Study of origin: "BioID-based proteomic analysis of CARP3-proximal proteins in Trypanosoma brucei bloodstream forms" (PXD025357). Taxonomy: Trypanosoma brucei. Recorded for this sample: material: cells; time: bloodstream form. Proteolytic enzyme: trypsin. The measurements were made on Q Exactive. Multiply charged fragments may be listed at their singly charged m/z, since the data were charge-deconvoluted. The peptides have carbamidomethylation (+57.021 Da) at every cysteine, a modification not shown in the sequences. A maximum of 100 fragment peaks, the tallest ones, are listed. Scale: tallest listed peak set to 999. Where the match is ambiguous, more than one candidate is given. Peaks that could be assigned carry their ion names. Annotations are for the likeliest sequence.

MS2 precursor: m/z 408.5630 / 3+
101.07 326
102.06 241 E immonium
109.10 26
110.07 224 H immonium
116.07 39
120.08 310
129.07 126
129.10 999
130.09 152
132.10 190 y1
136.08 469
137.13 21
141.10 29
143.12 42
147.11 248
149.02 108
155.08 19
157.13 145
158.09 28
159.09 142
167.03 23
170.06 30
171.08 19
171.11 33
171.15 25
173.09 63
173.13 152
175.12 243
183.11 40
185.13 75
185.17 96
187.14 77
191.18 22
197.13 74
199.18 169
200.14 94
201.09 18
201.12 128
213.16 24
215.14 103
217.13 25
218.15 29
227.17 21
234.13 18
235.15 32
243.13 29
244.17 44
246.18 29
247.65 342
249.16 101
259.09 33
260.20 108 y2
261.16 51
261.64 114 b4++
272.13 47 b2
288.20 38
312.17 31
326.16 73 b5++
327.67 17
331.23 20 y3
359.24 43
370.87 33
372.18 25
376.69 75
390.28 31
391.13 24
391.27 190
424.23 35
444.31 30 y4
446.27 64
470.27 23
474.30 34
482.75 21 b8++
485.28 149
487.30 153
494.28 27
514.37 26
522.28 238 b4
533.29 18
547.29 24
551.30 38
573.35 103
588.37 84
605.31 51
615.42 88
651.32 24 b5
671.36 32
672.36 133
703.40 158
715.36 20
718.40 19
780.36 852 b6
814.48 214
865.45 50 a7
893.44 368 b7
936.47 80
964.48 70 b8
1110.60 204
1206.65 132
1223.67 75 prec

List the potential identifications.
- DRLHEELAKL (prob. 99%)

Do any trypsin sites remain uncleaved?
2 missed: after R2 and K9.